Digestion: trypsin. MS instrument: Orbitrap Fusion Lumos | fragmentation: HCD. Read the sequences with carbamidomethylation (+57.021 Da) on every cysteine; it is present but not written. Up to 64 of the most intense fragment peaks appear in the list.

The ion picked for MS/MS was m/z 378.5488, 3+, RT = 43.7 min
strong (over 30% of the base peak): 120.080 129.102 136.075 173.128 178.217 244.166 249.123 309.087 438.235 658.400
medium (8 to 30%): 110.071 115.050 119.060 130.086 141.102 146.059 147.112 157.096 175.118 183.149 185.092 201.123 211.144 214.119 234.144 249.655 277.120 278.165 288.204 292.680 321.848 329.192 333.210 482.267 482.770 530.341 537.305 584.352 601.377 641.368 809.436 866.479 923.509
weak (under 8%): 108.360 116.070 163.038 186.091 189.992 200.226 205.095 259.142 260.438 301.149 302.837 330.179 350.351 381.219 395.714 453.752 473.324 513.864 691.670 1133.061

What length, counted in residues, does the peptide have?
It contains 10 residues.

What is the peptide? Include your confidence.
LPSGK(+114.04)VGFSK
Confidence in the match: 0.99

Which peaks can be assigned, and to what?
120.080 imm. F, 129.102 y1-H2O+, 130.086 y1-NH3+, 147.112 y1+, 183.149 a2+, 211.144 b2+, 234.144 y2+, 381.219 y3+, 438.235 y4+, 537.305 y5+, 923.509 y8+

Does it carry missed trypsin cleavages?
Count: 0.

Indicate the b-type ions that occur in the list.
b2.

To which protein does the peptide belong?
Phenylalanine--tRNA ligase alpha subunit (FARSA, Q9Y285), residues 97 to 106.